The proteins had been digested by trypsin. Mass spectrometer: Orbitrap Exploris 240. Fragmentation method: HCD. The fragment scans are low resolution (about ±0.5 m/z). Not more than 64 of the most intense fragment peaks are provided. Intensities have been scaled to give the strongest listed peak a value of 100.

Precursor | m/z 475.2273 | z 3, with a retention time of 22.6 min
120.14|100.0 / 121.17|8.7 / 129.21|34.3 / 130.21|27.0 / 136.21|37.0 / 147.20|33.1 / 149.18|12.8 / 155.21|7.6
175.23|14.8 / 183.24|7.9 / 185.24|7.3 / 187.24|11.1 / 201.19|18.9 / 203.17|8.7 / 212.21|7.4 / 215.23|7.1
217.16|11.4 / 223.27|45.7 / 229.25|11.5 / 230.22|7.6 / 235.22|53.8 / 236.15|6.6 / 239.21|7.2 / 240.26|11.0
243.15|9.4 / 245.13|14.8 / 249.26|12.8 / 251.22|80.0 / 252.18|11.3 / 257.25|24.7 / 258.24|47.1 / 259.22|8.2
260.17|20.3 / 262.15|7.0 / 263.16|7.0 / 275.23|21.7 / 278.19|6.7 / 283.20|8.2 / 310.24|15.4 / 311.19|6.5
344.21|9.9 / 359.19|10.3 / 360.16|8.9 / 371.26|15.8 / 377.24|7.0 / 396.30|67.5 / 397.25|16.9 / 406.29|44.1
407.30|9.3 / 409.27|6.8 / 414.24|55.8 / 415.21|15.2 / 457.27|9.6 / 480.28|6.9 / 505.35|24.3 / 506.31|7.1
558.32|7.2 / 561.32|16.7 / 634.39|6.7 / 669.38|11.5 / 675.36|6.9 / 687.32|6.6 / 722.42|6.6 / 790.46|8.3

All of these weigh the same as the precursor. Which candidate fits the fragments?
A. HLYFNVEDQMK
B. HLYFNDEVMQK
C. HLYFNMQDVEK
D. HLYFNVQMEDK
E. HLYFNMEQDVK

Option B. Matched ions (b and y): 9 for A, 11 for B, 6 for C, 7 for D and 7 for E.

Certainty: 0.99
Fragment ions:
ion	m/z
y1 +K	147.20
y2 +Q	275.23
y3 +M	406.29
y4 +V	505.35
y5 +E	634.39
b2 +HL	251.22
b3 +Y	414.24
b4 +F	561.32
b5 +N	675.36
b6 +D	790.46
y1-H2O	129.21
y2-H2O	257.25
y2-NH3	258.24
a2	223.27
immonium F	120.14
immonium Y	136.21
y3 isotope	407.30
b3 isotope	415.21
y4 isotope	506.31